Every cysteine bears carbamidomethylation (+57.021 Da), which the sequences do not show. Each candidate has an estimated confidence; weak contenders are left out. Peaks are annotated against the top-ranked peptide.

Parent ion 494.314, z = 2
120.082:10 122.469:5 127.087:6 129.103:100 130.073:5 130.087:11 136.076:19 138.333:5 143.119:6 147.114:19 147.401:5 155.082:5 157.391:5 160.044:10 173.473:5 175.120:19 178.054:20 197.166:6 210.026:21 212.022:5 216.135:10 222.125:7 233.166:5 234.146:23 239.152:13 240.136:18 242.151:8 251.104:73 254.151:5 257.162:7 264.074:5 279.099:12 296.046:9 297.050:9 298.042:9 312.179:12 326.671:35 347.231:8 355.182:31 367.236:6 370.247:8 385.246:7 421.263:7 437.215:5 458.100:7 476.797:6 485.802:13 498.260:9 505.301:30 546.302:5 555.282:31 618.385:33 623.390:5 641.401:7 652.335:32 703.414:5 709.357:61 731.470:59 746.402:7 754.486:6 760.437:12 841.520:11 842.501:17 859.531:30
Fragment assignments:
* 147.114 = y1 +K
* 234.146 = y2 +S
* 347.231 = y3 +L
* 505.301 = y5 +GT
* 618.385 = y6 +I
* 731.470 = y7 +I
* 859.531 = y8 +Q
* 257.162 = b2 +KQ
* 370.247 = b3 +I
* 641.401 = b6 +IGT
* 754.486 = b7 +L
* 841.520 = b8 +S
* 421.263 = b8^2+
* 129.103 = y1-18
* 130.087 = y1-17
* 216.135 = y2-18
* 842.501 = y8-17
* 239.152 = b2-18
* 240.136 = b2-17
* 233.166 = b4-18^2+
* 623.390 = b6-18
* 485.802 = precursor-17^2+
* 385.246 = internal IIGT
Putative peptide: KQIIGTLSK
Reliability: confident, 99%
Theoretical neutral mass: 986.6124 Da
Share of listed intensity explained: 44%
Bonds covered: 7 of 8
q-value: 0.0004
Protein match: Putative ABC-type transport system (ATPase component) (KsCSTR_20420, Q1Q2T1)
Position in protein: 127-135

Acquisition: The biological source of the sample is Candidatus Kuenenia stuttgartensis. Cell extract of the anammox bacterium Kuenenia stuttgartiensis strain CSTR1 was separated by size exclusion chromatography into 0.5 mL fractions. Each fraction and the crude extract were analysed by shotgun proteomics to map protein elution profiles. The sample: run type: fraction series; strain: CSTR1; material: cell extract; extract: size exclusion fraction F4 (0.5 mL); fraction: F4. The sample was digested using trypsin. The instrument was Orbitrap Fusion, and the fragmentation method was HCD.